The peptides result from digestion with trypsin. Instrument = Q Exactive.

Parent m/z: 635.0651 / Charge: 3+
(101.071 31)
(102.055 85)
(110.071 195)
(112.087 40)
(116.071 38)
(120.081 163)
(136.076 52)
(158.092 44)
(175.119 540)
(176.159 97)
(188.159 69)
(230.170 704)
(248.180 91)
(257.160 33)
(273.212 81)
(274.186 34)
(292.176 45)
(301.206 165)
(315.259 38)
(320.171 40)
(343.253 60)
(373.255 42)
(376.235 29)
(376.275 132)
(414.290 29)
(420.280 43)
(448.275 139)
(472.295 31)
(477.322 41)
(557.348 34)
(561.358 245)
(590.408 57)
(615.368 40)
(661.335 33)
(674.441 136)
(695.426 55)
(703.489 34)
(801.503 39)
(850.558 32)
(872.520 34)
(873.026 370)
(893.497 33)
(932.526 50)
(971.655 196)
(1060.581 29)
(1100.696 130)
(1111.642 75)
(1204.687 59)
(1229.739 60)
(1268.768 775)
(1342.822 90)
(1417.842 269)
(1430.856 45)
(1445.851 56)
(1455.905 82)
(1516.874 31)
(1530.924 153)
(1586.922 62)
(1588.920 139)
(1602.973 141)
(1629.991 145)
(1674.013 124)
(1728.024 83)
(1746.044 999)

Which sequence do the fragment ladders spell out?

Since the precursor at m/z 635.0651 has charge 3+, its neutral mass is 1902.173 Da.

y ladder, starting at 19.018 for water plus a proton, read from the C-terminus:
y1 175.119: +156.101 = R
y2 274.186: +99.067 = V
y3 373.255: +99.069 = V
y ion 971.655: +598.400 = a gap, not read here
y ion 1100.696: +129.041 = E
y ion 1229.739: +129.043 = E
y ion 1342.822: +113.083 = L/I
y ion 1455.905: +113.083 = L/I
y ion 1602.973: +147.068 = F
What remains between the final y ion and the whole peptide (MH+)? 300.21 = A with the terminal +229.16

Series: b; read from: N-terminus; start: a proton (1.007):
b1 301.206: +300.199 = A with the terminal +229.16
b2 448.275: +147.069 = F
b3 561.358: +113.083 = L/I
b4 674.441: +113.083 = L/I
b6 932.526: +258.085 = perhaps E + E
b7 1060.581: +128.055 = Q
b8 1417.842: +357.261 = K(+229.16)
b9 1530.924: +113.082 = L/I
b10 1629.991: +99.067 = V
Step from the last b ion to MH+ less water: 255.18 = tentatively R + V, order unknown

[TMT6plex]-AFLIEEQK[TMT6plex]IVVR is the matched peptide, and its calculated mass is 1902.171 Da. The ladders do not distinguish L from I.

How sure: confident, 99%
Marked peaks: 230.170 is cleaved tag, 175.119 is y1, 1417.842 is b8, 561.358 is b3, 971.655 is y6, 301.206 is b1, 120.081 is immonium F, 1530.924 is b9, 1629.991 is b10, 1602.973 is y11, 448.275 is b2, 674.441 is b4, 1100.696 is y7, 1342.822 is y9, 102.055 is immonium E, 1455.905 is y10, 273.212 is a1, 1229.739 is y8, 932.526 is b6, 158.092 is y1-NH3, 420.280 is a2, 373.255 is y3, 615.368 is y8++, 112.087 is immonium R-NH3, 274.186 is y2, 257.160 is y2-NH3, 101.071 is immonium Q, 1060.581 is b7